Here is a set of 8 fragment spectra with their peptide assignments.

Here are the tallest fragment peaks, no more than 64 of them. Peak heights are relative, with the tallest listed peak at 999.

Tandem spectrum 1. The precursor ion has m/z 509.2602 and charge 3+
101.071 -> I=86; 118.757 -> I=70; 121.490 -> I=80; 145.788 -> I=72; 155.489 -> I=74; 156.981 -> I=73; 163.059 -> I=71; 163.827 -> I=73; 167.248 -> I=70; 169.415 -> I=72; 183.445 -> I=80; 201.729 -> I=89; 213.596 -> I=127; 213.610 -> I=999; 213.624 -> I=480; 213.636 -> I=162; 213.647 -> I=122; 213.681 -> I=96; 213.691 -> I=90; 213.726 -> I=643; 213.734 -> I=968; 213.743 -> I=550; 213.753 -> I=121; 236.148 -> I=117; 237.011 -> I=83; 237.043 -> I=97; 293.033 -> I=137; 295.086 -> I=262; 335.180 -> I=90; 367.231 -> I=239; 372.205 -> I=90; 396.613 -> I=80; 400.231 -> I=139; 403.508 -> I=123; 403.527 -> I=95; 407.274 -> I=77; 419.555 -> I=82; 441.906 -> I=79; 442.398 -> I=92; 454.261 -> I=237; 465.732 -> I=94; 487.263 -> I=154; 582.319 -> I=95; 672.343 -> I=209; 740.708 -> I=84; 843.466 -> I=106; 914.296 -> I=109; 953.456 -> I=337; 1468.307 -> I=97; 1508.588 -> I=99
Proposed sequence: [TMT6plex]-HSQSGQGQSAGPR
P(correct): 90%
What each peak is:
101.071 -> I=86 "imm(Q)"; 118.757 -> I=70 "?"; 121.490 -> I=80 "?"; 145.788 -> I=72 "?"; 155.489 -> I=74 "?"; 156.981 -> I=73 "?"; 163.059 -> I=71 "?"; 163.827 -> I=73 "?"; 167.248 -> I=70 "?"; 169.415 -> I=72 "?"; 183.445 -> I=80 "?"; 201.729 -> I=89 "?"; 213.596 -> I=127 "?"; 213.610 -> I=999 "?"; 213.624 -> I=480 "?"; 213.636 -> I=162 "?"; 213.647 -> I=122 "?"; 213.681 -> I=96 "?"; 213.691 -> I=90 "?"; 213.726 -> I=643 "?"; 213.734 -> I=968 "?"; 213.743 -> I=550 "?"; 213.753 -> I=121 "?"; 236.148 -> I=117 "?"; 237.011 -> I=83 "?"; 237.043 -> I=97 "?"; 293.033 -> I=137 "?"; 295.086 -> I=262 "?"; 335.180 -> I=90 "b4++"; 367.231 -> I=239 "b1"; 372.205 -> I=90 "?"; 396.613 -> I=80 "?"; 400.231 -> I=139 "y4"; 403.508 -> I=123 "?"; 403.527 -> I=95 "?"; 407.274 -> I=77 "?"; 419.555 -> I=82 "?"; 441.906 -> I=79 "?"; 442.398 -> I=92 "?"; 454.261 -> I=237 "b2"; 465.732 -> I=94 "?"; 487.263 -> I=154 "y5"; 582.319 -> I=95 "b3"; 672.343 -> I=209 "y7"; 740.708 -> I=84 "?"; 843.466 -> I=106 "?"; 914.296 -> I=109 "?"; 953.456 -> I=337 "?"; 1468.307 -> I=97 "?"; 1508.588 -> I=99 "?"

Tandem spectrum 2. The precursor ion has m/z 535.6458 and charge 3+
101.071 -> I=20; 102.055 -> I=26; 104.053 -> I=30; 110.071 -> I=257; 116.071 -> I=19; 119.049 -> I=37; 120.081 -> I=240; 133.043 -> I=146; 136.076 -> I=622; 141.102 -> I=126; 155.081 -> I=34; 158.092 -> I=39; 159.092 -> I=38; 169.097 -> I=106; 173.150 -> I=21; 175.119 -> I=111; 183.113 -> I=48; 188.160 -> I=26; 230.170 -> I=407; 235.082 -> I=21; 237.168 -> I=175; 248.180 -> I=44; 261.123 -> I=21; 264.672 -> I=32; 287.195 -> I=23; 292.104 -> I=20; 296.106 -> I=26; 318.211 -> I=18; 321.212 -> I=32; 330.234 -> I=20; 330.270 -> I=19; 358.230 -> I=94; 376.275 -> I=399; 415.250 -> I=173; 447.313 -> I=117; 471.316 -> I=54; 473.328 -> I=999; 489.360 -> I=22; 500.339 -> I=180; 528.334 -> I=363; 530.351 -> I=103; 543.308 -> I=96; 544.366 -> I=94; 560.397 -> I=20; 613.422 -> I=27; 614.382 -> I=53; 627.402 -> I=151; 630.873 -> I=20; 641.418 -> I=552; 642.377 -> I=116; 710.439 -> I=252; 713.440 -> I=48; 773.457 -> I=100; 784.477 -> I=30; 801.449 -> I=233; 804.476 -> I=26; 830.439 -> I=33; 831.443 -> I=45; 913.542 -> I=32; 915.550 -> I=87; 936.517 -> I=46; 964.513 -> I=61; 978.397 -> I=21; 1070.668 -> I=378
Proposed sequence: [TMT6plex]-QGILC[Carbamidomethyl]YPAPK[TMT6plex]
P(correct): 99%
What each peak is:
101.071 -> I=20 "imm(Q)"; 102.055 -> I=26 "?"; 104.053 -> I=30 "?"; 110.071 -> I=257 "?"; 116.071 -> I=19 "?"; 119.049 -> I=37 "?"; 120.081 -> I=240 "?"; 133.043 -> I=146 "imm(C(cam))"; 136.076 -> I=622 "imm(Y)"; 141.102 -> I=126 "internal PA-CO"; 155.081 -> I=34 "?"; 158.092 -> I=39 "?"; 159.092 -> I=38 "?"; 169.097 -> I=106 "internal PA"; 173.150 -> I=21 "?"; 175.119 -> I=111 "?"; 183.113 -> I=48 "?"; 188.160 -> I=26 "?"; 230.170 -> I=407 "cleaved tag"; 235.082 -> I=21 "?"; 237.168 -> I=175 "y2++"; 248.180 -> I=44 "?"; 261.123 -> I=21 "internal YP"; 264.672 -> I=32 "?"; 287.195 -> I=23 "?"; 292.104 -> I=20 "?"; 296.106 -> I=26 "?"; 318.211 -> I=18 "?"; 321.212 -> I=32 "y4++"; 330.234 -> I=20 "a1"; 330.270 -> I=19 "?"; 358.230 -> I=94 "b1"; 376.275 -> I=399 "y1"; 415.250 -> I=173 "b2"; 447.313 -> I=117 "?"; 471.316 -> I=54 "?"; 473.328 -> I=999 "y2"; 489.360 -> I=22 "?"; 500.339 -> I=180 "a3"; 528.334 -> I=363 "b3"; 530.351 -> I=103 "?"; 543.308 -> I=96 "?"; 544.366 -> I=94 "y3"; 560.397 -> I=20 "?"; 613.422 -> I=27 "a4"; 614.382 -> I=53 "?"; 627.402 -> I=151 "?"; 630.873 -> I=20 "?"; 641.418 -> I=552 "b4"; 642.377 -> I=116 "?"; 710.439 -> I=252 "?"; 713.440 -> I=48 "?"; 773.457 -> I=100 "a5"; 784.477 -> I=30 "?"; 801.449 -> I=233 "b5"; 804.476 -> I=26 "y5"; 830.439 -> I=33 "?"; 831.443 -> I=45 "?"; 913.542 -> I=32 "?"; 915.550 -> I=87 "?"; 936.517 -> I=46 "a6"; 964.513 -> I=61 "b6"; 978.397 -> I=21 "?"; 1070.668 -> I=378 "?"

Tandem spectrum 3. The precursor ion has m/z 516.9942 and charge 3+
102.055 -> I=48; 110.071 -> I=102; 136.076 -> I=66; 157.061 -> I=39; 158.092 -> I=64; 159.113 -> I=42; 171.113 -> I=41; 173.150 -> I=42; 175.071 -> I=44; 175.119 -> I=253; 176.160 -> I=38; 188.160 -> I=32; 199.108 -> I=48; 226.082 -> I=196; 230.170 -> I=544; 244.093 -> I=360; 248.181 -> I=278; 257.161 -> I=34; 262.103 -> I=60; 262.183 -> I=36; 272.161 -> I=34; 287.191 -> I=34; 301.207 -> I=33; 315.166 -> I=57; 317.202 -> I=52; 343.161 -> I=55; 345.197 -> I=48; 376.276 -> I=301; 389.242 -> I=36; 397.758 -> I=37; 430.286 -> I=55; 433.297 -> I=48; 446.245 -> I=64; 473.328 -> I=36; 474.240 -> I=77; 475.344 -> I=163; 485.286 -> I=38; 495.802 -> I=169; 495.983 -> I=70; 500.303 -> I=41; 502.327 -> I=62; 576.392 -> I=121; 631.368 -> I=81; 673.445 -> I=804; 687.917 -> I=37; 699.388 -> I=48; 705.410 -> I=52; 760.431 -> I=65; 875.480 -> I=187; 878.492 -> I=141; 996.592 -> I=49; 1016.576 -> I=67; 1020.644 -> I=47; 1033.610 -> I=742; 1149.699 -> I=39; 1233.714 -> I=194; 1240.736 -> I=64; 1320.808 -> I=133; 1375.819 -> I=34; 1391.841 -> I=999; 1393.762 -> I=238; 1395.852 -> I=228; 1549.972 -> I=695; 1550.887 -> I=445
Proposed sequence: [TMT6plex]-GLSK[TMT6plex]GSQGK[TMT6plex]
P(correct): 90%
What each peak is:
102.055 -> I=48 "?"; 110.071 -> I=102 "?"; 136.076 -> I=66 "?"; 157.061 -> I=39 "?"; 158.092 -> I=64 "?"; 159.113 -> I=42 "?"; 171.113 -> I=41 "?"; 173.150 -> I=42 "?"; 175.071 -> I=44 "?"; 175.119 -> I=253 "?"; 176.160 -> I=38 "?"; 188.160 -> I=32 "?"; 199.108 -> I=48 "?"; 226.082 -> I=196 "?"; 230.170 -> I=544 "cleaved tag"; 244.093 -> I=360 "?"; 248.181 -> I=278 "?"; 257.161 -> I=34 "?"; 262.103 -> I=60 "?"; 262.183 -> I=36 "?"; 272.161 -> I=34 "?"; 287.191 -> I=34 "b1"; 301.207 -> I=33 "?"; 315.166 -> I=57 "?"; 317.202 -> I=52 "?"; 343.161 -> I=55 "?"; 345.197 -> I=48 "?"; 376.276 -> I=301 "y1"; 389.242 -> I=36 "?"; 397.758 -> I=37 "?"; 430.286 -> I=55 "?"; 433.297 -> I=48 "y2"; 446.245 -> I=64 "?"; 473.328 -> I=36 "?"; 474.240 -> I=77 "?"; 475.344 -> I=163 "?"; 485.286 -> I=38 "?"; 495.802 -> I=169 "?"; 495.983 -> I=70 "?"; 500.303 -> I=41 "?"; 502.327 -> I=62 "?"; 576.392 -> I=121 "?"; 631.368 -> I=81 "?"; 673.445 -> I=804 "?"; 687.917 -> I=37 "?"; 699.388 -> I=48 "?"; 705.410 -> I=52 "y5"; 760.431 -> I=65 "?"; 875.480 -> I=187 "?"; 878.492 -> I=141 "?"; 996.592 -> I=49 "?"; 1016.576 -> I=67 "?"; 1020.644 -> I=47 "?"; 1033.610 -> I=742 "?"; 1149.699 -> I=39 "y7"; 1233.714 -> I=194 "?"; 1240.736 -> I=64 "?"; 1320.808 -> I=133 "?"; 1375.819 -> I=34 "?"; 1391.841 -> I=999 "?"; 1393.762 -> I=238 "?"; 1395.852 -> I=228 "?"; 1549.972 -> I=695 "?"; 1550.887 -> I=445 "?"

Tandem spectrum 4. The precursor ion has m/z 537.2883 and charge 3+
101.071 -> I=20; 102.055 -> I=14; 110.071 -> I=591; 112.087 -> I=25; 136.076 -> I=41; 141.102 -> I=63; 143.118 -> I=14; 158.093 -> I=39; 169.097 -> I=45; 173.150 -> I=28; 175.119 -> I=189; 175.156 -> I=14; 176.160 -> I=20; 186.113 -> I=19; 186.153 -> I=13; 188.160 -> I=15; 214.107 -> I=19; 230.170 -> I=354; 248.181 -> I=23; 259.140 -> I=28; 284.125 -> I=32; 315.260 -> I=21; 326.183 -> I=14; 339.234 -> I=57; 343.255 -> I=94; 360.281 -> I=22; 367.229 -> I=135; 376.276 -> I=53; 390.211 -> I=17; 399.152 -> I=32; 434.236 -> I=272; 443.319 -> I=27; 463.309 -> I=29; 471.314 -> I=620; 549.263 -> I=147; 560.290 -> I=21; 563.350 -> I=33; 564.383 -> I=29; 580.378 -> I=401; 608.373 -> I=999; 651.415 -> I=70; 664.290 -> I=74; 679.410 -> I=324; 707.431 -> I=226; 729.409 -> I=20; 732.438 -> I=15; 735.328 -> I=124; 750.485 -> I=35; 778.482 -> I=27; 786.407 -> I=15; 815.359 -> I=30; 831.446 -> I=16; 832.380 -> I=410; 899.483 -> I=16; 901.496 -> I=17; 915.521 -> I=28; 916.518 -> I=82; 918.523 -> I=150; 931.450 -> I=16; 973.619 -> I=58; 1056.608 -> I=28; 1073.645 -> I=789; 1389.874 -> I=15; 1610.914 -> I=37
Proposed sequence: [TMT6plex]-LQHAVPADDGTTR
P(correct): 99%
What each peak is:
101.071 -> I=20 "imm(Q)"; 102.055 -> I=14 "?"; 110.071 -> I=591 "imm(H)"; 112.087 -> I=25 "imm(R-NH3)"; 136.076 -> I=41 "?"; 141.102 -> I=63 "internal PA-CO"; 143.118 -> I=14 "?"; 158.093 -> I=39 "y1-NH3"; 169.097 -> I=45 "internal PA"; 173.150 -> I=28 "?"; 175.119 -> I=189 "y1"; 175.156 -> I=14 "?"; 176.160 -> I=20 "?"; 186.113 -> I=19 "?"; 186.153 -> I=13 "?"; 188.160 -> I=15 "?"; 214.107 -> I=19 "?"; 230.170 -> I=354 "cleaved tag"; 248.181 -> I=23 "?"; 259.140 -> I=28 "y2-NH3"; 284.125 -> I=32 "internal PAD"; 315.260 -> I=21 "a1"; 326.183 -> I=14 "?"; 339.234 -> I=57 "?"; 343.255 -> I=94 "b1"; 360.281 -> I=22 "?"; 367.229 -> I=135 "?"; 376.276 -> I=53 "?"; 390.211 -> I=17 "?"; 399.152 -> I=32 "internal PADD"; 434.236 -> I=272 "y4"; 443.319 -> I=27 "a2"; 463.309 -> I=29 "?"; 471.314 -> I=620 "b2"; 549.263 -> I=147 "y5"; 560.290 -> I=21 "?"; 563.350 -> I=33 "?"; 564.383 -> I=29 "?"; 580.378 -> I=401 "a3"; 608.373 -> I=999 "b3"; 651.415 -> I=70 "a4"; 664.290 -> I=74 "y6"; 679.410 -> I=324 "b4"; 707.431 -> I=226 "?"; 729.409 -> I=20 "?"; 732.438 -> I=15 "?"; 735.328 -> I=124 "y7"; 750.485 -> I=35 "a5"; 778.482 -> I=27 "b5"; 786.407 -> I=15 "?"; 815.359 -> I=30 "y8-NH3"; 831.446 -> I=16 "?"; 832.380 -> I=410 "y8"; 899.483 -> I=16 "?"; 901.496 -> I=17 "?"; 915.521 -> I=28 "?"; 916.518 -> I=82 "?"; 918.523 -> I=150 "?"; 931.450 -> I=16 "y9"; 973.619 -> I=58 "?"; 1056.608 -> I=28 "?"; 1073.645 -> I=789 "?"; 1389.874 -> I=15 "?"; 1610.914 -> I=37 "?"

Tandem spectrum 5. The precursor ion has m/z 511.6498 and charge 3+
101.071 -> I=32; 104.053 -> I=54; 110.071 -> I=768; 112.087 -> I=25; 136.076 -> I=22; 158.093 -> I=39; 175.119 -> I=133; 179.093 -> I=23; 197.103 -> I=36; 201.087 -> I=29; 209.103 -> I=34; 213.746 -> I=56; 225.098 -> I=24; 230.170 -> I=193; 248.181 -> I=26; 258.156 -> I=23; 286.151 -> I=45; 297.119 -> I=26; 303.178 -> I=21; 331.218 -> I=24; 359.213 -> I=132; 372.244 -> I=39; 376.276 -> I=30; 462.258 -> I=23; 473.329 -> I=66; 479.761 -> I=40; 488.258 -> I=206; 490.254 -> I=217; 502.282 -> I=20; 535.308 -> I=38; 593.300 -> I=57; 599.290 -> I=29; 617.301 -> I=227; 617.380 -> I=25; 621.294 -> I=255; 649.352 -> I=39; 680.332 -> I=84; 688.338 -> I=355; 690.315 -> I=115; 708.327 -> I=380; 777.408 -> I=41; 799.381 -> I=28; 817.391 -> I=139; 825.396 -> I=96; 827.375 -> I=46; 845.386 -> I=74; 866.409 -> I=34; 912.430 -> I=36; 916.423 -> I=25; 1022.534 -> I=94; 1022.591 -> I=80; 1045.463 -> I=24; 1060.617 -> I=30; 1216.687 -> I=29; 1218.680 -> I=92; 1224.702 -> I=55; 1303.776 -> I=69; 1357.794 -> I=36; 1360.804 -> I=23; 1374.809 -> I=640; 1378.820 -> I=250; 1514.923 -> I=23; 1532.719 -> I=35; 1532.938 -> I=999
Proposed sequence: [TMT6plex]-GSQGK[TMT6plex]GSPK[TMT6plex]
P(correct): 90%
What each peak is:
101.071 -> I=32 "imm(Q)"; 104.053 -> I=54 "?"; 110.071 -> I=768 "?"; 112.087 -> I=25 "?"; 136.076 -> I=22 "?"; 158.093 -> I=39 "?"; 175.119 -> I=133 "?"; 179.093 -> I=23 "?"; 197.103 -> I=36 "?"; 201.087 -> I=29 "?"; 209.103 -> I=34 "?"; 213.746 -> I=56 "?"; 225.098 -> I=24 "?"; 230.170 -> I=193 "cleaved tag"; 248.181 -> I=26 "?"; 258.156 -> I=23 "?"; 286.151 -> I=45 "?"; 297.119 -> I=26 "?"; 303.178 -> I=21 "?"; 331.218 -> I=24 "?"; 359.213 -> I=132 "?"; 372.244 -> I=39 "?"; 376.276 -> I=30 "y1"; 462.258 -> I=23 "?"; 473.329 -> I=66 "y2"; 479.761 -> I=40 "?"; 488.258 -> I=206 "?"; 490.254 -> I=217 "?"; 502.282 -> I=20 "b3"; 535.308 -> I=38 "?"; 593.300 -> I=57 "?"; 599.290 -> I=29 "?"; 617.301 -> I=227 "?"; 617.380 -> I=25 "y4"; 621.294 -> I=255 "?"; 649.352 -> I=39 "?"; 680.332 -> I=84 "?"; 688.338 -> I=355 "?"; 690.315 -> I=115 "?"; 708.327 -> I=380 "?"; 777.408 -> I=41 "?"; 799.381 -> I=28 "?"; 817.391 -> I=139 "?"; 825.396 -> I=96 "?"; 827.375 -> I=46 "?"; 845.386 -> I=74 "?"; 866.409 -> I=34 "?"; 912.430 -> I=36 "?"; 916.423 -> I=25 "?"; 1022.534 -> I=94 "?"; 1022.591 -> I=80 "?"; 1045.463 -> I=24 "?"; 1060.617 -> I=30 "b7"; 1216.687 -> I=29 "?"; 1218.680 -> I=92 "?"; 1224.702 -> I=55 "?"; 1303.776 -> I=69 "?"; 1357.794 -> I=36 "?"; 1360.804 -> I=23 "?"; 1374.809 -> I=640 "?"; 1378.820 -> I=250 "?"; 1514.923 -> I=23 "?"; 1532.719 -> I=35 "?"; 1532.938 -> I=999 "precursor"

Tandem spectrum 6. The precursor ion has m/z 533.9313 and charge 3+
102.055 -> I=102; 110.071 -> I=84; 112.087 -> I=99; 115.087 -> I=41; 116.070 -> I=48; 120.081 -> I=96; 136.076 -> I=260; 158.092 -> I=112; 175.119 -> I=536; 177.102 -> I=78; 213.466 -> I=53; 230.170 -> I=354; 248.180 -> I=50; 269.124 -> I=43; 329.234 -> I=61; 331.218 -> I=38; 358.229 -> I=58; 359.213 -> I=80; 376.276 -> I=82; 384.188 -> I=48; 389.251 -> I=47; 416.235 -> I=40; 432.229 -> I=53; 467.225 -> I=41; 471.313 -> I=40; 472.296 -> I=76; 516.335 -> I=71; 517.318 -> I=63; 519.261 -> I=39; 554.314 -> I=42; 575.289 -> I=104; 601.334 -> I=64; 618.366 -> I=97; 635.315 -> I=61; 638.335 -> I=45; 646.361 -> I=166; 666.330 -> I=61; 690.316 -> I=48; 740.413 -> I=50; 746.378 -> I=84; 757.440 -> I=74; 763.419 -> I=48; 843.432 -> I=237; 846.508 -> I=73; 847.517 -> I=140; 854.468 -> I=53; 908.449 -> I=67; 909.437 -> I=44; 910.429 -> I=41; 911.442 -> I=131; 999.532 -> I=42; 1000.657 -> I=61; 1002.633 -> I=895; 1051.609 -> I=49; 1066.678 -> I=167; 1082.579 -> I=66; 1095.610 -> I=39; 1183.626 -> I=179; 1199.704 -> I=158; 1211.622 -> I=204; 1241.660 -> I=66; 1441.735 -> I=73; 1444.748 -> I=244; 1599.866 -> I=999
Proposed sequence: [TMT6plex]-VTSEYTDGSQQR
P(correct): 99%
What each peak is:
102.055 -> I=102 "imm(E)"; 110.071 -> I=84 "?"; 112.087 -> I=99 "imm(R-NH3)"; 115.087 -> I=41 "?"; 116.070 -> I=48 "?"; 120.081 -> I=96 "?"; 136.076 -> I=260 "imm(Y)"; 158.092 -> I=112 "y1-NH3"; 175.119 -> I=536 "y1"; 177.102 -> I=78 "?"; 213.466 -> I=53 "?"; 230.170 -> I=354 "cleaved tag"; 248.180 -> I=50 "?"; 269.124 -> I=43 "?"; 329.234 -> I=61 "b1"; 331.218 -> I=38 "?"; 358.229 -> I=58 "?"; 359.213 -> I=80 "?"; 376.276 -> I=82 "?"; 384.188 -> I=48 "?"; 389.251 -> I=47 "?"; 416.235 -> I=40 "?"; 432.229 -> I=53 "?"; 467.225 -> I=41 "?"; 471.313 -> I=40 "?"; 472.296 -> I=76 "?"; 516.335 -> I=71 "?"; 517.318 -> I=63 "b3"; 519.261 -> I=39 "?"; 554.314 -> I=42 "?"; 575.289 -> I=104 "y5"; 601.334 -> I=64 "?"; 618.366 -> I=97 "a4"; 635.315 -> I=61 "?"; 638.335 -> I=45 "?"; 646.361 -> I=166 "b4"; 666.330 -> I=61 "?"; 690.316 -> I=48 "y6"; 740.413 -> I=50 "?"; 746.378 -> I=84 "?"; 757.440 -> I=74 "?"; 763.419 -> I=48 "?"; 843.432 -> I=237 "?"; 846.508 -> I=73 "?"; 847.517 -> I=140 "?"; 854.468 -> I=53 "?"; 908.449 -> I=67 "?"; 909.437 -> I=44 "?"; 910.429 -> I=41 "?"; 911.442 -> I=131 "?"; 999.532 -> I=42 "?"; 1000.657 -> I=61 "?"; 1002.633 -> I=895 "?"; 1051.609 -> I=49 "?"; 1066.678 -> I=167 "?"; 1082.579 -> I=66 "?"; 1095.610 -> I=39 "?"; 1183.626 -> I=179 "?"; 1199.704 -> I=158 "?"; 1211.622 -> I=204 "?"; 1241.660 -> I=66 "?"; 1441.735 -> I=73 "?"; 1444.748 -> I=244 "?"; 1599.866 -> I=999 "?"

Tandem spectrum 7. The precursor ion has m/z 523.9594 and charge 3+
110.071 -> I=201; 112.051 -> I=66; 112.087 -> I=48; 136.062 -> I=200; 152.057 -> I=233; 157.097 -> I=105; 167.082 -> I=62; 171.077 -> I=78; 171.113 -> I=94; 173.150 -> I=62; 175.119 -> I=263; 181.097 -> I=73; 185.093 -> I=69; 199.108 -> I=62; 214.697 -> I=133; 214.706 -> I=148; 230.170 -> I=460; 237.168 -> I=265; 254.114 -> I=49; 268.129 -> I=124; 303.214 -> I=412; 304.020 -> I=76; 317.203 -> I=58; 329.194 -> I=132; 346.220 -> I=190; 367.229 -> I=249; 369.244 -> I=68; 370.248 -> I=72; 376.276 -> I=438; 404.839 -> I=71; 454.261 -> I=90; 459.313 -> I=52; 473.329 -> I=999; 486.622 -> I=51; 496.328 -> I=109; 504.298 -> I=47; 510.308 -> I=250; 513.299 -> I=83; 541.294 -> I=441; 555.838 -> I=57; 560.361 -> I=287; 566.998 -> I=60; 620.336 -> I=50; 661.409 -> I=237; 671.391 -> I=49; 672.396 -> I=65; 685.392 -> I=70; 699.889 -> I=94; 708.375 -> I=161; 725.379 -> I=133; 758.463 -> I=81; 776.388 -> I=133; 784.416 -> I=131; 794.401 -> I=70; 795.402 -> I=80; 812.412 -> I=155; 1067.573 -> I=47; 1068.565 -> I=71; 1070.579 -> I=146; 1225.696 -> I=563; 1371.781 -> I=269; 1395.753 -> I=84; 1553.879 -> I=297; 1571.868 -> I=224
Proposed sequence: [TMT6plex]-HSSPSSPTSPK[TMT6plex]
P(correct): 99%
What each peak is:
110.071 -> I=201 "imm(H)"; 112.051 -> I=66 "?"; 112.087 -> I=48 "?"; 136.062 -> I=200 "?"; 152.057 -> I=233 "?"; 157.097 -> I=105 "?"; 167.082 -> I=62 "?"; 171.077 -> I=78 "?"; 171.113 -> I=94 "?"; 173.150 -> I=62 "?"; 175.119 -> I=263 "?"; 181.097 -> I=73 "?"; 185.093 -> I=69 "?"; 199.108 -> I=62 "?"; 214.697 -> I=133 "?"; 214.706 -> I=148 "?"; 230.170 -> I=460 "cleaved tag"; 237.168 -> I=265 "y2++"; 254.114 -> I=49 "?"; 268.129 -> I=124 "?"; 303.214 -> I=412 "?"; 304.020 -> I=76 "?"; 317.203 -> I=58 "?"; 329.194 -> I=132 "?"; 346.220 -> I=190 "?"; 367.229 -> I=249 "b1"; 369.244 -> I=68 "?"; 370.248 -> I=72 "?"; 376.276 -> I=438 "y1"; 404.839 -> I=71 "?"; 454.261 -> I=90 "b2"; 459.313 -> I=52 "?"; 473.329 -> I=999 "y2"; 486.622 -> I=51 "?"; 496.328 -> I=109 "?"; 504.298 -> I=47 "?"; 510.308 -> I=250 "?"; 513.299 -> I=83 "a3"; 541.294 -> I=441 "b3"; 555.838 -> I=57 "?"; 560.361 -> I=287 "y3"; 566.998 -> I=60 "?"; 620.336 -> I=50 "b4-H2O"; 661.409 -> I=237 "y4"; 671.391 -> I=49 "?"; 672.396 -> I=65 "?"; 685.392 -> I=70 "?"; 699.889 -> I=94 "?"; 708.375 -> I=161 "?"; 725.379 -> I=133 "b5"; 758.463 -> I=81 "y5"; 776.388 -> I=133 "?"; 784.416 -> I=131 "a6"; 794.401 -> I=70 "b6-H2O"; 795.402 -> I=80 "?"; 812.412 -> I=155 "b6"; 1067.573 -> I=47 "?"; 1068.565 -> I=71 "?"; 1070.579 -> I=146 "?"; 1225.696 -> I=563 "?"; 1371.781 -> I=269 "?"; 1395.753 -> I=84 "?"; 1553.879 -> I=297 "?"; 1571.868 -> I=224 "?"

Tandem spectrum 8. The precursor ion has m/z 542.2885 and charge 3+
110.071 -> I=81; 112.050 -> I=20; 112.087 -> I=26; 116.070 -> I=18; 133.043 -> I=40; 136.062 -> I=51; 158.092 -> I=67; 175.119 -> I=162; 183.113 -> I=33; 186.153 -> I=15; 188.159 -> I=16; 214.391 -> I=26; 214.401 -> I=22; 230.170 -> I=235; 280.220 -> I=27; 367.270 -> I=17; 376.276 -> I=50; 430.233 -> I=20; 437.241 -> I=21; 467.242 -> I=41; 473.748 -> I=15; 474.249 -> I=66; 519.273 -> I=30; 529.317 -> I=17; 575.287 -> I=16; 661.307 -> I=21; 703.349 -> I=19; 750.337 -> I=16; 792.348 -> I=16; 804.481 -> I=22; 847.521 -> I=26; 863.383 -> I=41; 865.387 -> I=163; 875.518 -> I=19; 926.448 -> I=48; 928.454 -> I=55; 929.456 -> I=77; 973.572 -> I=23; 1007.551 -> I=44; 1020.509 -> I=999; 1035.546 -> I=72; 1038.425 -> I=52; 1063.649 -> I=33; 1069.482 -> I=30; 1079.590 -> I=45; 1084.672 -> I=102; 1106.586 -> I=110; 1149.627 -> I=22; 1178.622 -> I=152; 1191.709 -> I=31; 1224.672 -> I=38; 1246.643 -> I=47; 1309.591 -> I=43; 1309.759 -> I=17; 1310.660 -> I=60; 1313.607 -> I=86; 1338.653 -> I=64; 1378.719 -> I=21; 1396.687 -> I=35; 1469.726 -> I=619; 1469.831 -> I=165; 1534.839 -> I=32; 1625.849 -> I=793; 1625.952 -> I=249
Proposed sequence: [TMT6plex]-K[TMT6plex]C[Carbamidomethyl]GAC[Carbamidomethyl]AAC[Carbamidomethyl]LR
P(correct): 90%
What each peak is:
110.071 -> I=81 "?"; 112.050 -> I=20 "?"; 112.087 -> I=26 "imm(R-NH3)"; 116.070 -> I=18 "?"; 133.043 -> I=40 "imm(C(cam))"; 136.062 -> I=51 "?"; 158.092 -> I=67 "y1-NH3"; 175.119 -> I=162 "y1"; 183.113 -> I=33 "?"; 186.153 -> I=15 "?"; 188.159 -> I=16 "?"; 214.391 -> I=26 "?"; 214.401 -> I=22 "?"; 230.170 -> I=235 "cleaved tag"; 280.220 -> I=27 "?"; 367.270 -> I=17 "?"; 376.276 -> I=50 "?"; 430.233 -> I=20 "?"; 437.241 -> I=21 "?"; 467.242 -> I=41 "?"; 473.748 -> I=15 "?"; 474.249 -> I=66 "?"; 519.273 -> I=30 "y4"; 529.317 -> I=17 "?"; 575.287 -> I=16 "?"; 661.307 -> I=21 "?"; 703.349 -> I=19 "?"; 750.337 -> I=16 "y6"; 792.348 -> I=16 "?"; 804.481 -> I=22 "b3"; 847.521 -> I=26 "a4"; 863.383 -> I=41 "?"; 865.387 -> I=163 "?"; 875.518 -> I=19 "b4"; 926.448 -> I=48 "?"; 928.454 -> I=55 "?"; 929.456 -> I=77 "?"; 973.572 -> I=23 "?"; 1007.551 -> I=44 "a5"; 1020.509 -> I=999 "?"; 1035.546 -> I=72 "b5"; 1038.425 -> I=52 "y9"; 1063.649 -> I=33 "?"; 1069.482 -> I=30 "?"; 1079.590 -> I=45 "?"; 1084.672 -> I=102 "?"; 1106.586 -> I=110 "b6"; 1149.627 -> I=22 "?"; 1178.622 -> I=152 "?"; 1191.709 -> I=31 "?"; 1224.672 -> I=38 "?"; 1246.643 -> I=47 "?"; 1309.591 -> I=43 "?"; 1309.759 -> I=17 "?"; 1310.660 -> I=60 "?"; 1313.607 -> I=86 "?"; 1338.653 -> I=64 "?"; 1378.719 -> I=21 "?"; 1396.687 -> I=35 "?"; 1469.726 -> I=619 "?"; 1469.831 -> I=165 "?"; 1534.839 -> I=32 "?"; 1625.849 -> I=793 "?"; 1625.952 -> I=249 "?"

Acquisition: The sample was prepared from Homo sapiens. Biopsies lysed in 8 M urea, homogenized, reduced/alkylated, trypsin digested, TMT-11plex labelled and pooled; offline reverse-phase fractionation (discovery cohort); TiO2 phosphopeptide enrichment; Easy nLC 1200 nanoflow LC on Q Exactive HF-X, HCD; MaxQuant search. Proteins were proteolysed with trypsin. Acquisition was done on Q Exactive HF-X. Processing: isotope clusters collapsed and converted to charge 1; other peaks left as measured.